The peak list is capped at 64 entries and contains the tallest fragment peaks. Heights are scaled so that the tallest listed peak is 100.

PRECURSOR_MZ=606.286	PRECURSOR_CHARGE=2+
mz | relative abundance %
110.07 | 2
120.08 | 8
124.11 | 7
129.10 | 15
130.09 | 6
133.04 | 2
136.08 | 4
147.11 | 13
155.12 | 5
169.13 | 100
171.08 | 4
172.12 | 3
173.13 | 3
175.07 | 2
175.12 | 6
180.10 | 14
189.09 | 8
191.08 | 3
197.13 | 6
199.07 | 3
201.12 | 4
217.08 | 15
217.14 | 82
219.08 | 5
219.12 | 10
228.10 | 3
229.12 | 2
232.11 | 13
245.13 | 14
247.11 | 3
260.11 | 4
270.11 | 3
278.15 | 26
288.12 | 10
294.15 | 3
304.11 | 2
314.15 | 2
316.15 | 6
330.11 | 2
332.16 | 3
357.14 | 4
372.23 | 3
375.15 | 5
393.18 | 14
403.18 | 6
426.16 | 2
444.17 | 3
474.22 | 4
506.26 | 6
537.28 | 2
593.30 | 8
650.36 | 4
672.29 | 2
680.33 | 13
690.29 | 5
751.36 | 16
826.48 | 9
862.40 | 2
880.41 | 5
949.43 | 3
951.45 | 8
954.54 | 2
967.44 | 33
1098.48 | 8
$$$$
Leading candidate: IMSEASSLDMK
Match confidence: near certain
Alternatives: -
Elemental formula: C49H86N12O19S2 | Explained intensity: 58% | Backbone bonds with an ion: 10 of 10 | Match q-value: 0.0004 | Neutral mass: 1210.557 Da | Termini: one end was not made by the enzyme
Annotation:
- y1-H2O, 129.10
- y1-NH3, 130.09
- y1, 147.11
- int. SL-CO, 173.13
- int. SS, 175.07
- int. SE-CO, 189.09
- int. MS-CO, 191.08
- int. SE-H2O, 199.07
- int. SL, 201.12
- int. SE, 217.08
- a2, 217.14
- int. MS, 219.08
- int. LD, 229.12
- b2, 245.13
- int. SEA-H2O, 270.11
- y2, 278.15
- int. SEA, 288.12
- b3-H2O, 314.15
- int. SLD, 316.15
- b3, 332.16
- int. SEAS, 375.15
- y3, 393.18
- int. SSLD, 403.18
- y4, 506.26
- y5, 593.30
- y6, 680.33
- y7, 751.36
- y8-H2O, 862.40
- y8, 880.41
- y9-H2O, 949.43
- y9, 967.44
- y10, 1098.48

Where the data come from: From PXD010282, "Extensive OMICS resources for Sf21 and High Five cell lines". Species in the dataset: Spodoptera frugiperda and Trichoplusia ni. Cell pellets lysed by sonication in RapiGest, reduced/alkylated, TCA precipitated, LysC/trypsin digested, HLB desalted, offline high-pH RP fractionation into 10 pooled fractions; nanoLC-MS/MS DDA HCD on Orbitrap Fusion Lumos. The sample: strain: Sf21; material: cells; extract: tryptic peptides, high pH reversed-phase prefractionated; method: MaxQuant Andromeda peak list, HCD FTMS. Proteins were subjected to digestion with trypsin. Fragment peaks have been charge-reduced to 1+ wherever their charge could be determined.